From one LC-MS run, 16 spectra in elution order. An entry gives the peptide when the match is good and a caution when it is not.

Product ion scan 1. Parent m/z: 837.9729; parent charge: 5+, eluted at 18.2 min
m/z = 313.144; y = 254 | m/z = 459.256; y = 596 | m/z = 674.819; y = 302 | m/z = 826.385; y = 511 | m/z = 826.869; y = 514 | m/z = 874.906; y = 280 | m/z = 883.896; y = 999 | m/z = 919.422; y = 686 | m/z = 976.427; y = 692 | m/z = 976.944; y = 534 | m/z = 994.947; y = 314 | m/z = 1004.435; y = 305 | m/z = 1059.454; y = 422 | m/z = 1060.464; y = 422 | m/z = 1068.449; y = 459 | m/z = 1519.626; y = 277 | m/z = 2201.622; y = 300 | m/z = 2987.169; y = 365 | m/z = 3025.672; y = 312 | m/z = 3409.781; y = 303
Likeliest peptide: SSSNSHVESNTFQNKEETEVNADSAEQQNYDKEPSQK
Confidence in the match: 60%
Alternative assignments: something unlisted - 40%
Peak annotations:
459.26 → y4
826.39 → y14²⁺
874.91 → y15-H2O²⁺
883.90 → y15²⁺
919.42 → y16²⁺
976.43 → y17²⁺
994.95 → b18-H2O²⁺
1059.45 → b19-H2O²⁺
1068.45 → b19²⁺
1519.63 → b14

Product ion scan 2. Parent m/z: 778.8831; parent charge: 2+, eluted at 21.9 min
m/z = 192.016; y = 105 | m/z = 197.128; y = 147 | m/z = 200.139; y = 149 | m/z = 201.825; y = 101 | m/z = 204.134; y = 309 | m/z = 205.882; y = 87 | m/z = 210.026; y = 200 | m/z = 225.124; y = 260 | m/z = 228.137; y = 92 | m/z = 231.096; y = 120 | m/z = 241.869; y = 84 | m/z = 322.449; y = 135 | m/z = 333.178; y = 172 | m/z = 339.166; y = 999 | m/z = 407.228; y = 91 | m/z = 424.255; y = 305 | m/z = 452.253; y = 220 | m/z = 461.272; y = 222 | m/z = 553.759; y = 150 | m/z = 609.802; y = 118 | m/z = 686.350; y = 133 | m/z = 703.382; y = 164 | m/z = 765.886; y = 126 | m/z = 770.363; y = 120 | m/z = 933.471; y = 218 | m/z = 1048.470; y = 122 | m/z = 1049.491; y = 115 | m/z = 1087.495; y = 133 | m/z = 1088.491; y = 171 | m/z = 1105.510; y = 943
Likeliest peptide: [Gln->pyro-Glu]-QINIGDTENQKEGK
Confidence in the match: 99%
Molecular formula: C64H105N19O26; Theoretical neutral mass: 1555.7478 Da; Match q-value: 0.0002
Peak annotations:
197.13 → a2
200.14 → internal IN-CO
204.13 → y2
225.12 → b2
228.14 → internal IN
231.10 → internal TE
333.18 → y3
339.17 → b3
424.26 → a4
452.25 → b4
461.27 → y4
609.80 → y11²⁺
686.35 → y6-NH3
770.36 → p-NH3²⁺
933.47 → y8
1087.50 → y10-H2O
1088.49 → y10-NH3
1105.51 → y10

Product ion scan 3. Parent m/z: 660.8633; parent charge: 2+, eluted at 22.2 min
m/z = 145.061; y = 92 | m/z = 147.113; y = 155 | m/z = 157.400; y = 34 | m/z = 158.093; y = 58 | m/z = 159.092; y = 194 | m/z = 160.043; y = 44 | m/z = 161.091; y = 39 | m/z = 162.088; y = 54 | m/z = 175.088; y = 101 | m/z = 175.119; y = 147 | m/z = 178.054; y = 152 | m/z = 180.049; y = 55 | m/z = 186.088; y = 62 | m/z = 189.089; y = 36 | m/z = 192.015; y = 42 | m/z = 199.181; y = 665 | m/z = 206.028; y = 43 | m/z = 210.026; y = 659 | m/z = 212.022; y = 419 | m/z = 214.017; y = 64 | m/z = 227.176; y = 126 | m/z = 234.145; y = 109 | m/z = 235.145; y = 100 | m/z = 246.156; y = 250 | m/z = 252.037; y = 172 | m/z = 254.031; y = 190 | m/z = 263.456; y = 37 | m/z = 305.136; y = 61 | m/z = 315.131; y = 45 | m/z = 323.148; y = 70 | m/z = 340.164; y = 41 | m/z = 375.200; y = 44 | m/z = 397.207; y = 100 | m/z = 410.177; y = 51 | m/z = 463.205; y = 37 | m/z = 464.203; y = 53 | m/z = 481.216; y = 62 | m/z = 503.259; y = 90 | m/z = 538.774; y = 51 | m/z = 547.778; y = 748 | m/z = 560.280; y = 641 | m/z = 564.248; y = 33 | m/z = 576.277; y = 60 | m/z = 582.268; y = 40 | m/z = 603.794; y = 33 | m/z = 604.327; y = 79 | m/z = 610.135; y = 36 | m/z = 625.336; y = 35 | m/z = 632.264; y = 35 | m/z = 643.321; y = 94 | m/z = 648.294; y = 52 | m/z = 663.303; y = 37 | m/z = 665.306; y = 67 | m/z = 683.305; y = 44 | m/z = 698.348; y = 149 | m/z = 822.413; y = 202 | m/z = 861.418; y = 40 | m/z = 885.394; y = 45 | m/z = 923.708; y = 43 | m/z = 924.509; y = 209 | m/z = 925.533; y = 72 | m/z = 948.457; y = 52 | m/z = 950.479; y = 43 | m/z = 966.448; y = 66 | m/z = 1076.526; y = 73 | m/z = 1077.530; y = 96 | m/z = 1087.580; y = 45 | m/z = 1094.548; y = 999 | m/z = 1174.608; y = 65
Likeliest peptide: IIPSRLEDYSK
Confidence in the match: 98%
Molecular formula: C59H97N15O19; Theoretical neutral mass: 1319.7085 Da; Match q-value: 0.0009
Peak annotations:
147.11 → y1
199.18 → a2
227.18 → b2
234.15 → y2
397.21 → y3
538.77 → y9-H2O²⁺
547.78 → y9²⁺
604.33 → y10²⁺
698.35 → internal PSRLED
924.51 → b8
1076.53 → y9-H2O
1077.53 → y9-NH3
1087.58 → b9
1094.55 → y9
1174.61 → b10

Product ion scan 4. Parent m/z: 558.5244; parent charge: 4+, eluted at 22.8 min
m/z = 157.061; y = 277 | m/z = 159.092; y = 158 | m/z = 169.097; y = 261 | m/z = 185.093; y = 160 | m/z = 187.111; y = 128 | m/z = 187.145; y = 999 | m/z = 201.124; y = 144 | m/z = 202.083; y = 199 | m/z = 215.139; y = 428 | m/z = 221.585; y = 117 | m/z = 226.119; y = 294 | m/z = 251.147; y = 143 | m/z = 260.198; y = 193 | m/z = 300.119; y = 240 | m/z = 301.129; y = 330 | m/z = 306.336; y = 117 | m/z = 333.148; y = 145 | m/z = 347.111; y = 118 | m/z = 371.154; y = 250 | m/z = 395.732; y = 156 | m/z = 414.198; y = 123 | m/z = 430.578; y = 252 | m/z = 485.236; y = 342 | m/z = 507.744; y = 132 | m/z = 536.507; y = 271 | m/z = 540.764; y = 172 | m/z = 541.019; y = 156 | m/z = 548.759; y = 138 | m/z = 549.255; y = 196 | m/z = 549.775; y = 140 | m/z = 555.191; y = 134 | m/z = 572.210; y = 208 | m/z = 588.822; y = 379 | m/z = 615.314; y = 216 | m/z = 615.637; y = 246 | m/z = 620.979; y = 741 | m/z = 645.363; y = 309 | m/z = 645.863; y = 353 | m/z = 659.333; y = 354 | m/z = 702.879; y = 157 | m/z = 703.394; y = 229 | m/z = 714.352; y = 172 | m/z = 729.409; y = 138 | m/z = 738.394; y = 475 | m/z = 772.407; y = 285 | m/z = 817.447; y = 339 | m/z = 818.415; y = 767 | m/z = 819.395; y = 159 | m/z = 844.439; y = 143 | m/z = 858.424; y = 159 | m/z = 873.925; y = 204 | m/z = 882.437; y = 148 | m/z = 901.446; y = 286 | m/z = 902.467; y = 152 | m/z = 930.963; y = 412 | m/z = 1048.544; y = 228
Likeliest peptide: APSDPQC[Carbamidomethyl]ADIKEEC[Carbamidomethyl]KELLK
Confidence in the match: 99%
Molecular formula: C93H155N25O34S2; Theoretical neutral mass: 2230.0610 Da; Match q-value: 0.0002
Peak annotations:
169.10 → b2
185.09 → internal PS
187.15 → y3²⁺
226.12 → internal PQ
260.20 → y2
300.12 → internal PSD
371.15 → b4
395.73 → y6²⁺
430.58 → y10³⁺
540.76 → y18⁴⁺
541.02 → y18⁴⁺+i
588.82 → y9²⁺
620.98 → y15³⁺
645.36 → y10²⁺
645.86 → y10²⁺+i
659.33 → y16³⁺
702.88 → y11²⁺
738.39 → y12²⁺
818.42 → y13²⁺
873.93 → y14-NH3²⁺
882.44 → y14²⁺
902.47 → y7-NH3
930.96 → y15²⁺
1048.54 → y8

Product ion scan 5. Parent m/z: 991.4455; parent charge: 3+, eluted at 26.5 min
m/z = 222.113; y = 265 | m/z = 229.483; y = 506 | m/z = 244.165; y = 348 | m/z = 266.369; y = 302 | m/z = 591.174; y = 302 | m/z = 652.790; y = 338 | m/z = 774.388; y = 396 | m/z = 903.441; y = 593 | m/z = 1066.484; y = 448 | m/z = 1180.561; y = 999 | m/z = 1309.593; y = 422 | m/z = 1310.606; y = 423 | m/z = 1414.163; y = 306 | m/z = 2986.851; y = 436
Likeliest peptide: NTTQTGNKDTNEMDLENYEDTLNSPK
Confidence in the match: 90%
Molecular formula: C120H190N34O52S; Theoretical neutral mass: 2971.2989 Da; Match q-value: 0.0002
Peak annotations:
244.17 → y2
652.79 → b12²⁺
774.39 → y7
903.44 → y8
1180.56 → y10
1309.59 → y11
1310.61 → y11+i

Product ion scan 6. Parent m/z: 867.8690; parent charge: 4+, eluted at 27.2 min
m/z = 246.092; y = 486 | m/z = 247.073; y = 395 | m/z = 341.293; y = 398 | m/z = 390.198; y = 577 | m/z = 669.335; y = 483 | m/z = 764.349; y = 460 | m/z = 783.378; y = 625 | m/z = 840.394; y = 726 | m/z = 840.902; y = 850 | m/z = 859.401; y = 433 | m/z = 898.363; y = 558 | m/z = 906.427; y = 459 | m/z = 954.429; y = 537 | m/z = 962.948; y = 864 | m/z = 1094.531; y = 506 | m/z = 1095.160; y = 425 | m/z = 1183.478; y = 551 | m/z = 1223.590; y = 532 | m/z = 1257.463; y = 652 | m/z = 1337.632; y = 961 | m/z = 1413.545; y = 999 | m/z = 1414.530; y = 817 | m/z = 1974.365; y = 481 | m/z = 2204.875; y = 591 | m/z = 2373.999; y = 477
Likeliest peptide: GVSTNDHDLDEDDMNMDNINESFKENVNEK
Confidence in the match: 90%
Molecular formula: C139H214N40O60S2; Theoretical neutral mass: 3467.4365 Da; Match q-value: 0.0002
Peak annotations:
246.09 → internal MN
247.07 → internal DM
390.20 → y3
840.39 → y14²⁺
840.90 → y14²⁺+i
954.43 → y16-NH3²⁺
962.95 → y16²⁺
1094.53 → y9
1183.48 → b11
1223.59 → y10
1337.63 → y11
1413.55 → b13

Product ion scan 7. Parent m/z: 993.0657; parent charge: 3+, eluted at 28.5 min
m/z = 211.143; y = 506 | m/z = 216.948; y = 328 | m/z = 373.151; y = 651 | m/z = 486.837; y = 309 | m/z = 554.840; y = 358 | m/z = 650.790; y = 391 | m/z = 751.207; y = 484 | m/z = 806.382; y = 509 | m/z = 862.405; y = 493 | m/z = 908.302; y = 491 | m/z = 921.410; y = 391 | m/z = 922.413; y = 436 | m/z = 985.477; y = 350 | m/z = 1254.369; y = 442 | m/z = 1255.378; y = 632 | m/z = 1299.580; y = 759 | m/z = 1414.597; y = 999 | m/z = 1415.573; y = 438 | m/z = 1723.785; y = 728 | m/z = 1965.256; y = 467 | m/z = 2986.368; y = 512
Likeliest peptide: WADMC[Carbamidomethyl]EDC[Carbamidomethyl]DAPLVDTYNDNNDMKGK
Confidence in the match: 90%
Molecular formula: C121H181N33O47S4; Theoretical neutral mass: 2976.1670 Da; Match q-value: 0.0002
Peak annotations:
211.14 → internal PL
373.15 → b3
806.38 → y7
862.41 → y15²⁺
908.30 → b7
921.41 → y8
922.41 → y8+i
1254.37 → b10
1255.38 → b10+i
1299.58 → y11
1414.60 → y12
1723.79 → y15

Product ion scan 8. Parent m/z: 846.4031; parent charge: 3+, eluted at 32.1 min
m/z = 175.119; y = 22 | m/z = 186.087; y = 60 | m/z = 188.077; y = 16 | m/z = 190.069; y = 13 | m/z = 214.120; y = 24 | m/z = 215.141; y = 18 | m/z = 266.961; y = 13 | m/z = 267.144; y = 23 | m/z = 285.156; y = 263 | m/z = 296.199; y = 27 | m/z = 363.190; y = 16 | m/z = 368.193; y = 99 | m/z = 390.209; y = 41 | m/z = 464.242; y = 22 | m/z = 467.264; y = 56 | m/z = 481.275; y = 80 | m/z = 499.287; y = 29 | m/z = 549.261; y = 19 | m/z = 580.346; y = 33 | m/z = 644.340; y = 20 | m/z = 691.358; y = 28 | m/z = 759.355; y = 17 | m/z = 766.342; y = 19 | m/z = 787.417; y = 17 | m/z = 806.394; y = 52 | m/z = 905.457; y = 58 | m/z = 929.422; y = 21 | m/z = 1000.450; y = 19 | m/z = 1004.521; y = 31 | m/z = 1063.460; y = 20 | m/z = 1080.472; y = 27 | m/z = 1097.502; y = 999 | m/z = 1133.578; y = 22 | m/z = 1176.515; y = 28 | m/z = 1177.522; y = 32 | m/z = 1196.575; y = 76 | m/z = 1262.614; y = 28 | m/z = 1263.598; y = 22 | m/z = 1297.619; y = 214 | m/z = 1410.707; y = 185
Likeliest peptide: KNSNTVDSSENVEEVVDNLTSEK
Confidence in the match: 90%
Molecular formula: C102H169N29O46; Theoretical neutral mass: 2536.1776 Da; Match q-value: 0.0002
Peak annotations:
363.19 → y3
464.24 → y4
644.34 → b6
691.36 → y6
759.36 → b7
806.39 → y7
905.46 → y8
1004.52 → y9
1133.58 → y10
1176.52 → b11
1177.52 → b11+i
1262.61 → y11

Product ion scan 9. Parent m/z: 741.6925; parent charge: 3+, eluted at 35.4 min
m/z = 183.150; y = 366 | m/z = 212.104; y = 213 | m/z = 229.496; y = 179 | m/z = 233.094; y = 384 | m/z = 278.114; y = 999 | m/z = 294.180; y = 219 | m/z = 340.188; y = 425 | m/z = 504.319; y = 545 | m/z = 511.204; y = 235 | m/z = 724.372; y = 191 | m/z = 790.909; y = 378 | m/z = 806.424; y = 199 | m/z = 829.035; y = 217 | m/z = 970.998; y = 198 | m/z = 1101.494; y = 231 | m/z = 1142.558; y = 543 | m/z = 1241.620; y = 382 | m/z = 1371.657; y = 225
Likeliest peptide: YNMFSPIEVNGDNTHPLFK
Confidence in the match: 90%
Molecular formula: C101H147N25O30S; Theoretical neutral mass: 2222.0466 Da; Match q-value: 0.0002
Peak annotations:
278.11 → b2
294.18 → y2
340.19 → internal PIE
504.32 → y4
790.91 → y14²⁺
1142.56 → y10
1241.62 → y11

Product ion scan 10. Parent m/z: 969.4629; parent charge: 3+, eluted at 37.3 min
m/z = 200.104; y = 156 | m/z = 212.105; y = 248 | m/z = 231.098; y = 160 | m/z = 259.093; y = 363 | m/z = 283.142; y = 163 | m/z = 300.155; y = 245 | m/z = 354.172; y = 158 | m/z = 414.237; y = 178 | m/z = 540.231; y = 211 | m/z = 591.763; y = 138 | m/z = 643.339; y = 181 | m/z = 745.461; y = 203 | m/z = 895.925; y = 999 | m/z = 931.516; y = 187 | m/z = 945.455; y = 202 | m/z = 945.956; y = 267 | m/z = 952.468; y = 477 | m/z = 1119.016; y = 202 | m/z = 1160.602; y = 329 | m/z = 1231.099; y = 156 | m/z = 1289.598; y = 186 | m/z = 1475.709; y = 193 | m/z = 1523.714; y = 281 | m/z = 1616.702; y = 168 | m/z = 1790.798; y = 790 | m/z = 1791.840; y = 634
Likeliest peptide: EELGELFAQVPSMGEEGGDADLSIEKR
Confidence in the match: 90%
Molecular formula: C123H196N32O47S; Theoretical neutral mass: 2905.3651 Da; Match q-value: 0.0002
Peak annotations:
200.10 → internal AQ
231.10 → a2
259.09 → b2
300.16 → internal ELG
354.17 → b3-H2O
540.23 → b5-H2O
745.46 → y6
895.93 → y17²⁺
931.52 → y8
945.46 → y18²⁺
945.96 → y18²⁺+i
1160.60 → y11
1231.10 → y23-NH3²⁺
1475.71 → y14
1790.80 → y17

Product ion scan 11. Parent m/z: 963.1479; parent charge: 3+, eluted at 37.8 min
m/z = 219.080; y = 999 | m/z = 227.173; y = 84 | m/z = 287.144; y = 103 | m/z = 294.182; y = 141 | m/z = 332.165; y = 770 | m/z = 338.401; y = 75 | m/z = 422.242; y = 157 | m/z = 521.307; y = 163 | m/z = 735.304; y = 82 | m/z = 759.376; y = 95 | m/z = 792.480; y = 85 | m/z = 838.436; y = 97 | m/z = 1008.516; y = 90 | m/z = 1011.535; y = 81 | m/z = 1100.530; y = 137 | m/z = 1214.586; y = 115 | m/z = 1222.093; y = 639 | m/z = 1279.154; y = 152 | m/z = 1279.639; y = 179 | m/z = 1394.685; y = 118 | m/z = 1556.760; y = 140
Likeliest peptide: SMIIPFNATVEQYNKDDESAIVQFK
Confidence in the match: 90%
Molecular formula: C129H199N31O42S; Theoretical neutral mass: 2886.4110 Da; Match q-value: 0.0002
Peak annotations:
219.08 → b2
294.18 → y2
332.17 → b3
422.24 → y3
521.31 → y4
1222.09 → y21²⁺
1279.64 → y11
1556.76 → y13

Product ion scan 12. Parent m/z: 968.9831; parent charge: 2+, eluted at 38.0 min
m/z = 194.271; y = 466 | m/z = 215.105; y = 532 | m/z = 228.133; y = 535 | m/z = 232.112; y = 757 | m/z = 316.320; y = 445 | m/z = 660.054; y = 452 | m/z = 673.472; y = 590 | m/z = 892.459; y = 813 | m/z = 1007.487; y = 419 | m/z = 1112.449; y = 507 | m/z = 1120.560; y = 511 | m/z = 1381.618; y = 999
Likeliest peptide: NIC[Carbamidomethyl]NITTLDEEMVKTR
Confidence in the match: 90%
Molecular formula: C79H137N23O29S2; Theoretical neutral mass: 1935.9394 Da; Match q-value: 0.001
Peak annotations:
228.13 → b2
892.46 → y7
1007.49 → y8
1120.56 → y9

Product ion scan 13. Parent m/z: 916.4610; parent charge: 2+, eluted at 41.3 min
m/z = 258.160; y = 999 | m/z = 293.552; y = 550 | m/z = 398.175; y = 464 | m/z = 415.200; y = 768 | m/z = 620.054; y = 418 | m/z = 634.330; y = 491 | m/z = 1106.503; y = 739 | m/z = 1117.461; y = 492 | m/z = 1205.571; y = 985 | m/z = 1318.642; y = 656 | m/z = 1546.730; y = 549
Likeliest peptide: WVEVIVEDDLC[Carbamidomethyl]DIVK
Confidence in the match: 90%
Molecular formula: C82H130N18O27S; Theoretical neutral mass: 1830.9074 Da; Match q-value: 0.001
Peak annotations:
258.16 → a2
415.20 → b3
634.33 → y5
1106.50 → y9
1205.57 → y10
1318.64 → y11

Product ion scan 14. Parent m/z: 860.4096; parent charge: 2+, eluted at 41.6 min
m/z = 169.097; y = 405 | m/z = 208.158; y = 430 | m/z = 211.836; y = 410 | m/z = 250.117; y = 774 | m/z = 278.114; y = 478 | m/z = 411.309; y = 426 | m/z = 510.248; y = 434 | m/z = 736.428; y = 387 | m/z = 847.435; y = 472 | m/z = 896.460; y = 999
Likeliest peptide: NYNDAFVC[Carbamidomethyl]LLEFSK
Confidence in the match: 90%
Molecular formula: C78H114N18O24S; Theoretical neutral mass: 1718.7974 Da; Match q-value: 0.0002
Peak annotations:
250.12 → a2
278.11 → b2
510.25 → y4
736.43 → y6
896.46 → y7

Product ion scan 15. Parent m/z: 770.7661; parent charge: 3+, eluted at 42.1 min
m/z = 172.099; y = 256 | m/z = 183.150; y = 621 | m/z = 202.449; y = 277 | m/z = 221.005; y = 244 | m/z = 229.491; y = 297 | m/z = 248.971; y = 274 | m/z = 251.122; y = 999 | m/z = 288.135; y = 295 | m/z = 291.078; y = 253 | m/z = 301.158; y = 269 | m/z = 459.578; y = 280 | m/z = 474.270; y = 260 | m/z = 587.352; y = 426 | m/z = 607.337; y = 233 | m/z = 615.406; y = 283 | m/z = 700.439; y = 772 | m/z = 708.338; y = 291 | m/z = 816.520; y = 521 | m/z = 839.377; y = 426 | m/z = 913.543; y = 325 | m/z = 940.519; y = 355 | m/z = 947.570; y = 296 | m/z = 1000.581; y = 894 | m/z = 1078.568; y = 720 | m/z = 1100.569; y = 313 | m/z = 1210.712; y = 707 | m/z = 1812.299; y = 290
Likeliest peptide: EKDILLEVC[Carbamidomethyl]PISNVLLNNVK
Confidence in the match: 90%
Molecular formula: C102H176N26O32S; Theoretical neutral mass: 2309.2665 Da; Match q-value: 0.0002
Peak annotations:
172.10 → y3-NH3²⁺
474.27 → y4
587.35 → y5
700.44 → y6
913.54 → y8
940.52 → b8
1000.58 → y9
1100.57 → b9
1210.71 → y11

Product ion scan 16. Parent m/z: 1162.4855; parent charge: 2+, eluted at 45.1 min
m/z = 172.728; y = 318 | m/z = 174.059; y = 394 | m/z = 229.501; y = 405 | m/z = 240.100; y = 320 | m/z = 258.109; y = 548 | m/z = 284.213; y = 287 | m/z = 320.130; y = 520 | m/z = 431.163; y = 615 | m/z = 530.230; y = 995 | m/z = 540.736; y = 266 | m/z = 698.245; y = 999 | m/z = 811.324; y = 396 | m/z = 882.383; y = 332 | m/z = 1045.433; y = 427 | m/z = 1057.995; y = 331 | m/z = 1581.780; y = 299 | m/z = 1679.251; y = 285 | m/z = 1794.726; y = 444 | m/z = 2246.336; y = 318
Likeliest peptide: [Acetyl]-MEQVC[Carbamidomethyl]DVFDIYAIC[Carbamidomethyl]AC[Carbamidomethyl]C[Carbamidomethyl]K
Confidence in the match: 90%
Molecular formula: C97H150N24O32S5; Theoretical neutral mass: 2322.9452 Da; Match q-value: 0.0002
Peak annotations:
174.06 → b1
240.10 → internal EQ-H2O
258.11 → internal EQ
431.16 → b3
530.23 → b4
698.25 → y5
811.32 → y6
1045.43 → y8
1794.73 → y14

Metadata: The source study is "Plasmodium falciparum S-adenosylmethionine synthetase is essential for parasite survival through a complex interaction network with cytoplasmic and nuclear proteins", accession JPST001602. The sample: organism: Plasmodium falciparum; strain: NF54; extract: streptavidin pull-down of biotinylated proteins; method: nanoLC-MS/MS Orbitrap Exploris 480 DDA positive mode. The enzyme used for digestion was trypsin. Fragmentation | HCD.